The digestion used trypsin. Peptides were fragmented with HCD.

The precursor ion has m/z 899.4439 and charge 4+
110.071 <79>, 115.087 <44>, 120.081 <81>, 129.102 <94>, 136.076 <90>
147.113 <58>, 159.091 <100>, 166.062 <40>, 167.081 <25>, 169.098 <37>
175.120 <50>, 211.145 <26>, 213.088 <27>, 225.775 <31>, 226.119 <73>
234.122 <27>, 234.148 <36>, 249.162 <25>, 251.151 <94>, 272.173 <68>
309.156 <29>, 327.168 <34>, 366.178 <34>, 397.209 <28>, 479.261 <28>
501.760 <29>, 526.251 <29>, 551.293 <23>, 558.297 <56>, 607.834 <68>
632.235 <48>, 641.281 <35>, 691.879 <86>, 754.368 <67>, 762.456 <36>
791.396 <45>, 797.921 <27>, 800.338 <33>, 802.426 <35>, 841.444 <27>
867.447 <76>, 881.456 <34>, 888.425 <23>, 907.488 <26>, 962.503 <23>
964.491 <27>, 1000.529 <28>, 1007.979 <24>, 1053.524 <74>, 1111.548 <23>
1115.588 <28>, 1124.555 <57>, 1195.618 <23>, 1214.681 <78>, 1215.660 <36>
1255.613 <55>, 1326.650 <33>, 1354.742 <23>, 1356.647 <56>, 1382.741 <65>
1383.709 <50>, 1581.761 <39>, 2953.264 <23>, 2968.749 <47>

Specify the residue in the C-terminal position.
K, that is, lysine.

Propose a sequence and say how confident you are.
IHDLIGIHTDVPAPDM(ox)GTNPQTMAWILDEYSK
Estimated confidence: good

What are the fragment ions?
| m/z | ion |
|---|---|
| 147.113 | y1 |
| 234.148 | y2 |
| 397.209 | y3 |
| 526.251 | y4 |
| 641.281 | y5 |
| 754.368 | y6 |
| 867.447 | y7 |
| 1053.524 | y8 |
| 1124.555 | y9 |
| 1255.613 | y10 |
| 1356.647 | y11 |
| 1581.761 | y13 |
| 791.396 | y13^2 |
| 251.151 | b2 |
| 366.178 | b3 |
| 479.261 | b4 |
| 762.456 | b7 |
| 1115.588 | b10 |
| 558.297 | b10^2 |
| 607.834 | b11^2 |
| 1382.741 | b13 |
| 691.879 | b13^2 |
| 797.921 | b15^2 |
| 129.102 | y1-18 |
| 1111.548 | b21-17^2 |
| 169.098 | int(PA) |
| 213.088 | int(PD) |
| 226.119 | int(PQ) |
| 309.156 | int(PQT-18) |
| 327.168 | int(PQT) |
| 632.235 | int(PDM(ox)GTN) |
| 110.071 | imm. H |
| 136.076 | imm. Y |
| 159.091 | imm. W |

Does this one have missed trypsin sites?
No.

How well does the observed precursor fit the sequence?
+8.2 ppm, based on a calculated m/z of 899.4365.

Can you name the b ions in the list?
b2, b3, b4, b7, b10, b11, b13 and b15.

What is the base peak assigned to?
That peak, m/z 159.091, is imm. W: the immonium ion of tryptophan.